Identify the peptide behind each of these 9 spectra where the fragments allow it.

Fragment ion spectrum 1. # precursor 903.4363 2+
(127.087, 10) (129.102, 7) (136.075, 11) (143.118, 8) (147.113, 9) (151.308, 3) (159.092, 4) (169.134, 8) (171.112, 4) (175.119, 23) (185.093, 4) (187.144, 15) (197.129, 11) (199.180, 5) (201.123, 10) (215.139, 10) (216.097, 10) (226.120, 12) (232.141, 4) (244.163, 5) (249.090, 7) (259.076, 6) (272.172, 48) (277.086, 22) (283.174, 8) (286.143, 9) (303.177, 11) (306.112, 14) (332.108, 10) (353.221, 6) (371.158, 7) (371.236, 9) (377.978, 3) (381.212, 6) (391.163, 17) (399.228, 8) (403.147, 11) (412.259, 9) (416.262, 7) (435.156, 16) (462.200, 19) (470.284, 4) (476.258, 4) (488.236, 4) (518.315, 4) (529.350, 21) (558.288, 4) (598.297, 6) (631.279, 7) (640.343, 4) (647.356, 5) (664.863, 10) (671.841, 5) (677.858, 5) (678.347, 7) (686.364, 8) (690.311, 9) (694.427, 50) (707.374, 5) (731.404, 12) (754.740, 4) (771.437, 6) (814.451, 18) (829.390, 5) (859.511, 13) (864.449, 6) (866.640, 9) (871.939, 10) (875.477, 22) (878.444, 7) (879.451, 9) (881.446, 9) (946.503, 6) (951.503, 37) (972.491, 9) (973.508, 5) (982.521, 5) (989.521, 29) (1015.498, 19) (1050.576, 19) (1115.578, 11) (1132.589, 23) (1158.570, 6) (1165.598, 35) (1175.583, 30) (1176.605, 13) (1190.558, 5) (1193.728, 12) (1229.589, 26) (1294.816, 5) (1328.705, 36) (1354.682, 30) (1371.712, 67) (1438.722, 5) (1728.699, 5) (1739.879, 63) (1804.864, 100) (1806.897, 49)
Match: SAM(ox)EPVWNGK(carb)EFVPR
Probability: 90%
Modifications: oxidation on M3 and carbamylation on K10
Precursor error: +0.8 ppm
Stretches of unproven order: S1-M3, P5-V6, G9-K10
Explained peaks: 175.119 = y1, 272.172 = y2, 371.236 = y3, 518.315 = y4, 647.356 = y5, 875.477 = y7, 989.521 = y8, 1175.583 = y9, 1371.712 = y11, 686.364 = y11^2, 306.112 = b3, 435.156 = b4, 631.279 = b6, 972.491 = y8-NH3, 1158.570 = y9-NH3, 1354.682 = y11-NH3, 677.858 = y11-NH3^2, 371.158 = b4-CH4SO, 159.092 = imm. W, 973.508 = y8-NH3 13C, 1176.605 = y9 13C

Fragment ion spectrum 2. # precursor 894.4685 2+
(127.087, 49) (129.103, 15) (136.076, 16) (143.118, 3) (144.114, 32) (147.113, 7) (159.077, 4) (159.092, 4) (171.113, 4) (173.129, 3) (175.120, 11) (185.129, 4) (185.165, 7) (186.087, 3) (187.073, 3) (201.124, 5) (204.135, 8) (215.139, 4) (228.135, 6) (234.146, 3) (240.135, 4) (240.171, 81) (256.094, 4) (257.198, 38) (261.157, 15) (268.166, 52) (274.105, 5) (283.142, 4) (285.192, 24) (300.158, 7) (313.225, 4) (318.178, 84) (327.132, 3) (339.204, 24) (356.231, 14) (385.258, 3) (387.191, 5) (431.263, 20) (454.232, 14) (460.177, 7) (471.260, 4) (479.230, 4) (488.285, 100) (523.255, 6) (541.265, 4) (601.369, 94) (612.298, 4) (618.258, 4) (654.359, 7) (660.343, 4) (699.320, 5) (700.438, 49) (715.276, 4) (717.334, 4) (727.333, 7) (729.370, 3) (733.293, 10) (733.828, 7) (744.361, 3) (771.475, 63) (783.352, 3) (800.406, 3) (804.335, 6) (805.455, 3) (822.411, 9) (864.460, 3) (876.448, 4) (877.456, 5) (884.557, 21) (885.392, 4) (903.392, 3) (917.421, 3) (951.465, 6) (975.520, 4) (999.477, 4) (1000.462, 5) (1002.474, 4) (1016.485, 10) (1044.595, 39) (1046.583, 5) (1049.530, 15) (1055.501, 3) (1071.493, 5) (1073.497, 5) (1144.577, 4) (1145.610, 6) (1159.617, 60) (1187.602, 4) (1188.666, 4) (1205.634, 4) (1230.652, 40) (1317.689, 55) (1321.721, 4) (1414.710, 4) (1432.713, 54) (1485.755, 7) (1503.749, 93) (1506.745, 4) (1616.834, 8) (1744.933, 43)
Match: K(carb)LADSADC(cam)LAVLGIGGGK
Probability: 90%
Modifications: carbamylation on K1 and carbamidomethylation on C8
Precursor error: -1.3 ppm
Stretches of unproven order: none
Explained peaks: 147.113 = y1, 204.135 = y2, 261.157 = y3, 318.178 = y4, 431.263 = y5, 488.285 = y6, 601.369 = y7, 700.438 = y8, 771.475 = y9, 884.557 = y10, 1044.595 = y11, 1159.617 = y12, 1230.652 = y13, 1317.689 = y14, 1432.713 = y15, 1503.749 = y16, 1616.834 = y17, 285.192 = b2, 356.231 = b3, 471.260 = b4, 744.361 = b7, 129.103 = y1-H2O, 1414.710 = y15-H2O, 1485.755 = y16-H2O, 800.406 = y17-NH3^2, 268.166 = b2-NH3, 339.204 = b3-NH3, 454.232 = b4-NH3, 541.265 = b5-NH3, 612.298 = b6-NH3, 727.333 = b7-NH3, 1071.493 = b10-NH3, 144.114 = a1, 257.198 = a2, 143.118 = int. AV-CO, 159.077 = int. SA, 171.113 = int. AV, 185.129 = int. LA, 187.073 = int. AD, 228.135 = int. GIG, 256.094 = int. ADS-H2O, 274.105 = int. ADS, 300.158 = int. LAD, 387.191 = int. LADS

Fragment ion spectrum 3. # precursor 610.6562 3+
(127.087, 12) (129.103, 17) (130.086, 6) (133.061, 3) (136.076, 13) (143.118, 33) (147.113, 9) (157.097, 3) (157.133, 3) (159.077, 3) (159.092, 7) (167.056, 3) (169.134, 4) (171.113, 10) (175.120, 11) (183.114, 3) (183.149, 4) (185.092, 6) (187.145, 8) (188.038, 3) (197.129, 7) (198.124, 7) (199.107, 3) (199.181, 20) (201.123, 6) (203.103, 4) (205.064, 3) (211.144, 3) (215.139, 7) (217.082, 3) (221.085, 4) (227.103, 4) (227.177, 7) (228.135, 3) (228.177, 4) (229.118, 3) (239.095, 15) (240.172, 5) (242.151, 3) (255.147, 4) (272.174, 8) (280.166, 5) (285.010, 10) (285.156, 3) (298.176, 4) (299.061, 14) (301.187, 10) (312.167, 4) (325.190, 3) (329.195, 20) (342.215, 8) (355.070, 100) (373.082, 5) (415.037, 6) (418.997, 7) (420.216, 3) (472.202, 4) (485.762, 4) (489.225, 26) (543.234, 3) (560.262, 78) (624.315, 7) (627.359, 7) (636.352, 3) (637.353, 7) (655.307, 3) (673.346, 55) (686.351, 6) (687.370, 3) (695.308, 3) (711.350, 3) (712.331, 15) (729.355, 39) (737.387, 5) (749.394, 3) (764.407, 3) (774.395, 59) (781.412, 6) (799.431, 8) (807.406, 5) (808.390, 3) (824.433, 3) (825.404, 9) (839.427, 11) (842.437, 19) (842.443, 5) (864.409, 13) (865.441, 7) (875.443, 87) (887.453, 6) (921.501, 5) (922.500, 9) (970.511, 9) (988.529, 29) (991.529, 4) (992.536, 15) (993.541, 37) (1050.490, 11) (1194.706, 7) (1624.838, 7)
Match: AVK(carb)SENGLLTTIAC(cam)GPR
Probability: 90%
Modifications: carbamylation on K3 and carbamidomethylation on C14
Precursor error: +0.1 ppm
Stretches of unproven order: A1-V2, S4-G7
Explained peaks: 175.120 = y1, 272.174 = y2, 329.195 = y3, 489.225 = y4, 560.262 = y5, 673.346 = y6, 774.395 = y7, 875.443 = y8, 988.529 = y9, 171.113 = b2, 342.215 = b3, 729.355 = b7, 842.437 = b8, 255.147 = y2-NH3, 312.167 = y3-NH3, 472.202 = y4-NH3, 543.234 = y5-NH3, 970.511 = y9-H2O, 485.762 = y9-H2O^2, 325.190 = b3-NH3, 655.307 = b6-NH3, 711.350 = b7-H2O, 712.331 = b7-NH3, 824.433 = b8-H2O, 143.118 = a2, 185.092 = int. TT-H2O, 187.145 = int. LT-CO, 197.129 = int. LT-H2O, 199.181 = int. LL-CO, 203.103 = int. TT, 215.139 = int. LT, 217.082 = int. SE, 227.177 = int. LL, 285.156 = int. NGL

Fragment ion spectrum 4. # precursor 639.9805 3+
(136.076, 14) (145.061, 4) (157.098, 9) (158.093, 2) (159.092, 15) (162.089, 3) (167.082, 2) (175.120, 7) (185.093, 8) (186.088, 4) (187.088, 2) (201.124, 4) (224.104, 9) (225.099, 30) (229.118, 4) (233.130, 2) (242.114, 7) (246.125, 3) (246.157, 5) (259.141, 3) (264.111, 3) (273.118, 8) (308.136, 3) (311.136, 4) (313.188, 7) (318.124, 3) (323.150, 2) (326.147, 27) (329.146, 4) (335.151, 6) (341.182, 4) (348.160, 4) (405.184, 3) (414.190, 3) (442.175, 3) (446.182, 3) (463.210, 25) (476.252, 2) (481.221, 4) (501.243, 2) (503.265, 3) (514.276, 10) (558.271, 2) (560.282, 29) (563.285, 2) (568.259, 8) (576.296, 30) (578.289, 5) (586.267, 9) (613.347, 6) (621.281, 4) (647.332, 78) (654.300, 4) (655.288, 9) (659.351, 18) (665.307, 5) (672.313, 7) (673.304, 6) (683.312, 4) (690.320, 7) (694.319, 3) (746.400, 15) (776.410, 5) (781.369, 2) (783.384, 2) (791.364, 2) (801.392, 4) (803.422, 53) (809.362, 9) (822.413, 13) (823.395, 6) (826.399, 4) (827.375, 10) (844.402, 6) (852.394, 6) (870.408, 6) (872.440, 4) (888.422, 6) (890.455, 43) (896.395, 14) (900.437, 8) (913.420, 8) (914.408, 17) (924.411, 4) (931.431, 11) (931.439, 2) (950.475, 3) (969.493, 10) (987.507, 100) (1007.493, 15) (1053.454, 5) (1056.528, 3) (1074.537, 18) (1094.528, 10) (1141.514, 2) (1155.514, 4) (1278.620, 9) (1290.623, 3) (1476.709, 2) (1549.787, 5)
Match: SHTPYSK(carb)SPSGVALQC(cam)R
Probability: 90%
Modifications: carbamylation on K7 and carbamidomethylation on C16
Precursor error: +1.8 ppm
Stretches of unproven order: S1-H2, P4-Y5, S6-K7
Explained peaks: 175.120 = y1, 335.151 = y2, 463.210 = y3, 576.296 = y4, 647.332 = y5, 746.400 = y6, 803.422 = y7, 890.455 = y8, 987.507 = y9, 1074.537 = y10, 225.099 = b2, 326.147 = b3, 586.267 = b5, 844.402 = b7, 931.431 = b8, 158.093 = y1-NH3, 318.124 = y2-NH3, 446.182 = y3-NH3, 969.493 = y9-H2O, 1056.528 = y10-H2O, 308.136 = b3-H2O, 568.259 = b5-H2O, 655.288 = b6-H2O, 827.375 = b7-NH3, 414.190 = b7-NH3^2, 913.420 = b8-H2O, 914.408 = b8-NH3, 1155.514 = b11-NH3, 558.271 = a5, 145.061 = int. SG, 157.098 = int. GV, 167.082 = int. SP-H2O, 185.093 = int. SP, 224.104 = int. PSG-H2O, 242.114 = int. PSG, 259.141 = int. SK(carb), 313.188 = int. ALQ, 329.146 = int. SPSG, 341.182 = int. PSGV, 348.160 = int. PYS, 136.076 = imm. Y

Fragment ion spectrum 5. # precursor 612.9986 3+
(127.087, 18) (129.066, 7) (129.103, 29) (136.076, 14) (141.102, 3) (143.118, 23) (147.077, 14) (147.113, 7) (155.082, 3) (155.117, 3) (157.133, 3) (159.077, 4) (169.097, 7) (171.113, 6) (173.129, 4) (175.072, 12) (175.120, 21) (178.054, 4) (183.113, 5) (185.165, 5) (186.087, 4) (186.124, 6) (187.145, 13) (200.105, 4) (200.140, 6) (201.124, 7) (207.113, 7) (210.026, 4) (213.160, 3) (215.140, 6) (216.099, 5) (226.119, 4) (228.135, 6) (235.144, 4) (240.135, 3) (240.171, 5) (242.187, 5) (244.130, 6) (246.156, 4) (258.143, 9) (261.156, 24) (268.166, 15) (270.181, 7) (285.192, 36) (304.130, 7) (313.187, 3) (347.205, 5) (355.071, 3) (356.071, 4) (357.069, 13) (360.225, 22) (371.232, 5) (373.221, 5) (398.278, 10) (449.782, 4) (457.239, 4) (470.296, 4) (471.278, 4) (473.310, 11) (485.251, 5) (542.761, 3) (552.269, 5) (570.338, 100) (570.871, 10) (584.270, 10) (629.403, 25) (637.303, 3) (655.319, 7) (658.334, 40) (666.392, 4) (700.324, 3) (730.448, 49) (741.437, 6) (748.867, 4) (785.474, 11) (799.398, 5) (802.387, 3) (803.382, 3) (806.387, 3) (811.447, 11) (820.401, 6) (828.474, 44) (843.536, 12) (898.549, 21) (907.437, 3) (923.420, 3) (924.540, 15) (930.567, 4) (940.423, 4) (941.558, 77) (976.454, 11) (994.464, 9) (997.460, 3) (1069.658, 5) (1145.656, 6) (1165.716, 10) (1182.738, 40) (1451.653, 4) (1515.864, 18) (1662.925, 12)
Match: SSFGGAK(cam)NTSITGVIVNK
Probability: 70%
Explained peaks: 147.113 = y1, 261.156 = y2, 360.225 = y3, 473.310 = y4, 629.403 = y6, 730.448 = y7, 843.536 = y8, 930.567 = y9, 1145.656 = y11, 1515.864 = y15, 1662.925 = y16, 175.072 = b2, 806.387 = b8, 907.437 = b9, 994.464 = b10, 129.103 = y1-H2O, 244.130 = y2-NH3, 304.130 = b3-H2O, 976.454 = b10-H2O, 147.077 = a2, 186.087 = int. GGA, 240.135 = int. TGV-H2O, 258.143 = int. TGV, 270.181 = int. GVI, 371.232 = int. ITGV

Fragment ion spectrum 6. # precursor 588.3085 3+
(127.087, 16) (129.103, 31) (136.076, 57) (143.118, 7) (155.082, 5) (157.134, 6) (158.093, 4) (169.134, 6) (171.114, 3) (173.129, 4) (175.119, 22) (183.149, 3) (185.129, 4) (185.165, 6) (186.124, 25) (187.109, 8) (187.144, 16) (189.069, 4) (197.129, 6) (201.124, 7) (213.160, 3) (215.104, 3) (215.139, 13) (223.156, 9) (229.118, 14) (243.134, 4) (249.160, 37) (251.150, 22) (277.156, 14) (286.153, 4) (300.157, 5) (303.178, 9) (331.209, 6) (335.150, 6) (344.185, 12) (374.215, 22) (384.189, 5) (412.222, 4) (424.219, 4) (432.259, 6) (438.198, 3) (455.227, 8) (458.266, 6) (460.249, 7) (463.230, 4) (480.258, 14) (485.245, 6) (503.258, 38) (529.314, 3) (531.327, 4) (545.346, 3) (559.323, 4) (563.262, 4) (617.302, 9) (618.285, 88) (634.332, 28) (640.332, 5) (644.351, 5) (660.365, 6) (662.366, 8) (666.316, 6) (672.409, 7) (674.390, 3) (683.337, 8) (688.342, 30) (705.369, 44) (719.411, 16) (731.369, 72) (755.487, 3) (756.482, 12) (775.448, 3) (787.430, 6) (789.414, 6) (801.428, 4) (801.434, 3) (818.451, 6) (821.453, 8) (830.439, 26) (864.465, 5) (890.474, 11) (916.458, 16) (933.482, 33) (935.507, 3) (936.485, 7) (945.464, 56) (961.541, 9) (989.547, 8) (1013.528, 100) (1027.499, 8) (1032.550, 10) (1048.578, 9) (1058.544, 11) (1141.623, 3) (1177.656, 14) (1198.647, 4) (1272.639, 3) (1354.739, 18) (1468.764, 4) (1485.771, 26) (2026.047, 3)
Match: HLPDK(carb)AIDVIDEAGAR
Probability: 90%
Modifications: carbamylation on K5
Precursor error: +1.5 ppm
Stretches of unproven order: H1-L2, P3-D4, G14-A15
Explained peaks: 175.119 = y1, 303.178 = y3, 374.215 = y4, 503.258 = y5, 618.285 = y6, 731.369 = y7, 830.439 = y8, 945.464 = y9, 1058.544 = y10, 251.150 = b2, 463.230 = b4, 634.332 = b5, 705.369 = b6, 818.451 = b7, 933.482 = b8, 1032.550 = b9, 158.093 = y1-NH3, 286.153 = y3-NH3, 485.245 = y5-H2O, 617.302 = b5-NH3, 688.342 = b6-NH3, 344.185 = b6-H2O^2, 801.428 = b7-NH3, 916.458 = b8-NH3, 223.156 = a2, 157.134 = int. AI-CO, 185.129 = int. AI, 185.165 = int. VI-CO, 187.109 = int. DV-CO, 201.124 = int. ID-CO, 213.160 = int. VI, 215.104 = int. DV, 229.118 = int. ID, 300.157 = int. AID, 384.189 = int. PDK(carb), 455.227 = int. PDK(carb)A, 683.337 = int. PDK(carb)AID

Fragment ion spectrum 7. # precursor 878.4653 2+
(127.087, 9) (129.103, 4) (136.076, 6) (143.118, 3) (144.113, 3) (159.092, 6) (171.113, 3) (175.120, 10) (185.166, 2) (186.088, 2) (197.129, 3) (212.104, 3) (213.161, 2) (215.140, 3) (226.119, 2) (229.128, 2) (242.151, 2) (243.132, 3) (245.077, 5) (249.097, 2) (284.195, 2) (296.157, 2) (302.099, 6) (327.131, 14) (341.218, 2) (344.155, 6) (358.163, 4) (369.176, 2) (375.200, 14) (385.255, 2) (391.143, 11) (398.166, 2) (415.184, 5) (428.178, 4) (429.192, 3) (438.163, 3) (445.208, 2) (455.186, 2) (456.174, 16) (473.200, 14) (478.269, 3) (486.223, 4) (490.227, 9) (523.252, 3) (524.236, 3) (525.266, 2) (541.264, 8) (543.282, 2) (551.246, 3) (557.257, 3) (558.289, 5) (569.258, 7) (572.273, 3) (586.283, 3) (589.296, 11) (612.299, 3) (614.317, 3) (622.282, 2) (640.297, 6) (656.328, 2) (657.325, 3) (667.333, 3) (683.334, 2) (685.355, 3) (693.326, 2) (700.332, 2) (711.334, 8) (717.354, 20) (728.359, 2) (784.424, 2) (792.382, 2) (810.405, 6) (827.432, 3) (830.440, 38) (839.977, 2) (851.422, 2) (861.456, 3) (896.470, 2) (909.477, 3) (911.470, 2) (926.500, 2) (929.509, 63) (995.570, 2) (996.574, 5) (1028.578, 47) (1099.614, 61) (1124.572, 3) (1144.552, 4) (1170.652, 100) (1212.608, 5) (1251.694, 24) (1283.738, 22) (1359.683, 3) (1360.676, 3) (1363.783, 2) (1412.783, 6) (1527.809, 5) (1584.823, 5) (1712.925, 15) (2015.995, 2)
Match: K(carb)GDEIAAVVLQVDAER
Probability: 80%
Alternative assignments: (carb)-KGDEIAAVVLQVDAER, probability 5%
Explained peaks for the first candidate: 175.120 = y1, 375.200 = y3, 490.227 = y4, 589.296 = y5, 717.354 = y6, 830.440 = y7, 929.509 = y8, 1028.578 = y9, 1099.614 = y10, 1170.652 = y11, 1283.738 = y12, 1412.783 = y13, 1527.809 = y14, 1584.823 = y15, 229.128 = b2, 344.155 = b3, 473.200 = b4, 586.283 = b5, 657.325 = b6, 728.359 = b7, 827.432 = b8, 926.500 = b9, 572.273 = y5-NH3, 700.332 = y6-NH3, 212.104 = b2-NH3, 327.131 = b3-NH3, 455.186 = b4-H2O, 456.174 = b4-NH3, 569.258 = b5-NH3, 640.297 = b6-NH3, 711.334 = b7-NH3, 810.405 = b8-NH3, 909.477 = b9-NH3, 144.113 = a1, 445.208 = a4, 558.289 = a5, 143.118 = int. AV-CO, 171.113 = int. AV, 185.166 = int. VL-CO, 213.161 = int. VL, 215.140 = int. EI-CO, 242.151 = int. LQ, 243.132 = int. EI, 245.077 = int. DE, 302.099 = int. GDE, 341.218 = int. VLQ, 358.163 = int. DEI, 415.184 = int. GDEI, 429.192 = int. DEIA

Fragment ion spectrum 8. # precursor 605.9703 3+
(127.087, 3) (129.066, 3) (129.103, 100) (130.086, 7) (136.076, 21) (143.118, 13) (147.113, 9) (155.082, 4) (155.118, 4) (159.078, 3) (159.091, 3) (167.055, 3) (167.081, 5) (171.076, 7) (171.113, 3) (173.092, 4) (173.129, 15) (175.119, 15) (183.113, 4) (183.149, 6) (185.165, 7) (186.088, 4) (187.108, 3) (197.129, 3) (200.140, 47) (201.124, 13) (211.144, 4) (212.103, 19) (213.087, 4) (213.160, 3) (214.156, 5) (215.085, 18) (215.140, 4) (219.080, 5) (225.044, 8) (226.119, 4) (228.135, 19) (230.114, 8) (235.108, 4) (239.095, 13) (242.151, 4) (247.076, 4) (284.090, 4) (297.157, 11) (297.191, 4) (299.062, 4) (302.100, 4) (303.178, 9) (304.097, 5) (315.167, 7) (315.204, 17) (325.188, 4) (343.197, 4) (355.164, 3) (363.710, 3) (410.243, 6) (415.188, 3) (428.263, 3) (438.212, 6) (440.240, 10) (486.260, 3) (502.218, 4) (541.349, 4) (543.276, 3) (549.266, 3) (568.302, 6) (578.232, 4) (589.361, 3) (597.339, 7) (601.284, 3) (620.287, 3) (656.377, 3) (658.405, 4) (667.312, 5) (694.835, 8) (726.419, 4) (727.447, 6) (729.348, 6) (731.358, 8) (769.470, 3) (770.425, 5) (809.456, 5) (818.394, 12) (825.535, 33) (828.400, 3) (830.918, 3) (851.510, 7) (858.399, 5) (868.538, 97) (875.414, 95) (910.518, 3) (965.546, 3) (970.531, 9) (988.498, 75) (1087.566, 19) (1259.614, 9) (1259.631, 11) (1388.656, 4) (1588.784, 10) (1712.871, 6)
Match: (cam)-VASLEGDVLGSYQHGAR
Probability: 70%
Explained peaks: 175.119 = y1, 303.178 = y3, 440.240 = y4, 568.302 = y5, 731.358 = y6, 818.394 = y7, 875.414 = y8, 438.212 = y8^2, 988.498 = y9, 1087.566 = y10, 1259.614 = y12, 1388.656 = y13, 694.835 = y13^2, 1588.784 = y15, 228.135 = b2, 315.167 = b3, 729.348 = b7, 828.400 = b8, 858.399 = y8-NH3, 297.157 = b3-H2O, 410.243 = b4-H2O, 129.103 = a1, 200.140 = a2, 129.066 = int. GA, 143.118 = int. LG-CO, 159.078 = int. AS, 171.113 = int. LG, 173.129 = int. SL-CO, 183.113 = int. SL-H2O, 185.165 = int. VL-CO, 201.124 = int. SL, 213.160 = int. VL, 284.090 = int. EGD-H2O, 302.100 = int. EGD, 415.188 = int. LEGD, 136.076 = imm. Y

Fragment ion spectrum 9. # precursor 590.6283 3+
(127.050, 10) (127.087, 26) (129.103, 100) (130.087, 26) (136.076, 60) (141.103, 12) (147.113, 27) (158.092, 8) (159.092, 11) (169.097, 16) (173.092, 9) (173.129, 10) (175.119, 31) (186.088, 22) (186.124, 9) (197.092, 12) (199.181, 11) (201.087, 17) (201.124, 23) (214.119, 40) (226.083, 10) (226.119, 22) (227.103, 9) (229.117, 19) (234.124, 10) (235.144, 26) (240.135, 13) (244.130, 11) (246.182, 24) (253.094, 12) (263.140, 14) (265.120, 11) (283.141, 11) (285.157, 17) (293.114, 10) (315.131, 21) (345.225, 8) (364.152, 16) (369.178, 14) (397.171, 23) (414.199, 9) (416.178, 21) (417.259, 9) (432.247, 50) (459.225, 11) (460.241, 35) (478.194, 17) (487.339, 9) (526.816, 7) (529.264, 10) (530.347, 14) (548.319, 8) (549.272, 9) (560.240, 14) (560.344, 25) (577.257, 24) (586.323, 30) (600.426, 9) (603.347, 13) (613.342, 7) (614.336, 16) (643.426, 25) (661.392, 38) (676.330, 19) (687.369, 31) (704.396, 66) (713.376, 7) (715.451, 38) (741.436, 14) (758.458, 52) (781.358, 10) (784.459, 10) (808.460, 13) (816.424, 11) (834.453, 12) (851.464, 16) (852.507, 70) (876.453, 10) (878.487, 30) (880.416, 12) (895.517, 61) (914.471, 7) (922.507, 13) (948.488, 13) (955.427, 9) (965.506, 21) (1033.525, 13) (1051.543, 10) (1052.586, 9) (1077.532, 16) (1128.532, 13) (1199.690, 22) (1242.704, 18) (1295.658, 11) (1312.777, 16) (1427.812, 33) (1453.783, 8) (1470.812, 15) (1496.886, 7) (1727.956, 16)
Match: VNAEYVENFTK(carb)GEVK
Probability: 90%
Modifications: carbamylation on K11
Precursor error: -0.1 ppm
Stretches of unproven order: V1-N2, Y5-V6, G12-E13
Explained peaks: 147.113 = y1, 246.182 = y2, 432.247 = y4, 603.347 = y5, 704.396 = y6, 851.464 = y7, 965.506 = y8, 214.119 = b2, 285.157 = b3, 414.199 = b4, 676.330 = b6, 129.103 = y1-H2O, 130.087 = y1-NH3, 586.323 = y5-NH3, 687.369 = y6-NH3, 948.488 = y8-NH3, 1077.532 = y9-NH3, 197.092 = b2-NH3, 397.171 = b4-NH3, 560.240 = b5-NH3, 186.124 = a2, 315.131 = int. NAE, 364.152 = int. AEY, 459.225 = int. TK(carb)GE, 478.194 = int. NAEY, 136.076 = imm. Y

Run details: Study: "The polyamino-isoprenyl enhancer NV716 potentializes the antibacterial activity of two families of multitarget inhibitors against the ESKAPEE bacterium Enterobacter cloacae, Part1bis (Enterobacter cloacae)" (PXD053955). Derived from Enterobacter cloacae. The digestion used trypsin. Note that the instrument was Q Exactive Plus. The peak lists were processed by MaxQuant, which moves fragments of known charge to their 1+ m/z.